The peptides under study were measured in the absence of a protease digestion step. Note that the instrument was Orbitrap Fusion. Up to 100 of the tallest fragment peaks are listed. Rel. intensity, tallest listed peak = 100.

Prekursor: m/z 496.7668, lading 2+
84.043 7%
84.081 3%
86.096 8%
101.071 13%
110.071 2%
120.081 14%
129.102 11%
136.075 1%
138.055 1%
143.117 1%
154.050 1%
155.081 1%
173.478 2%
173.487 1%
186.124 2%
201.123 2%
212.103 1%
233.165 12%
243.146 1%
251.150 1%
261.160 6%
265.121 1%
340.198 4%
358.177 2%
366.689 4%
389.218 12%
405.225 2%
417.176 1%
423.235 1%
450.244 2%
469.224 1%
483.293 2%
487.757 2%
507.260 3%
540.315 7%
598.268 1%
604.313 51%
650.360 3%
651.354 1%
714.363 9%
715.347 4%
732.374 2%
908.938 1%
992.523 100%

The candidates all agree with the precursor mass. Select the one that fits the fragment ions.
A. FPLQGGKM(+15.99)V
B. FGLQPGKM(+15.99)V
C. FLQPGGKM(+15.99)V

C (FLQPGGKM(+15.99)V).

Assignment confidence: very strong
What each peak is:
precursor+: 992.523
y(6)+: 604.313
F immonium: 120.081
Q immonium: 101.071
a(2)+: 233.165
b(3)+: 389.218
L/I immonium: 86.096
y(6)-CH4SO+: 540.315
b(2)+: 261.160
int(PGGK): 340.198
y(7)-NH3+: 715.347
y(7)++: 366.689
K-NH3 immonium: 84.081
y(5)+: 507.260
precursor-H2O++: 487.757
y(7)+: 732.374
int(GK): 186.124
y(4)+: 450.244
y(7)-NH3++: 358.177
y(2)-CH4SO+: 201.123
int(PGG): 212.103
int(GGK): 243.146
y(8)++: 423.235
int(PG): 155.081
y(2)+: 265.121